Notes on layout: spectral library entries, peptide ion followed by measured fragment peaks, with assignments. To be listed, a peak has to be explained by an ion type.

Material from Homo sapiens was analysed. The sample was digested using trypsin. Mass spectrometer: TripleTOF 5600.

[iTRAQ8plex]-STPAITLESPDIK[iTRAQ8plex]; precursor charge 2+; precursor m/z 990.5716
392.236   80.6 = b1;
451.313   60.6 = y1;
475.275   30.0 = b2-H2O;
493.295   100.0 = b2;
564.396   70.0 = y2;
661.388   40.0 = b4;
776.473   50.0 = y4;
875.507   40.0 = b6;
988.585   20.0 = b7;
1117.613   10.0 = b8
Confidence: confident, 99%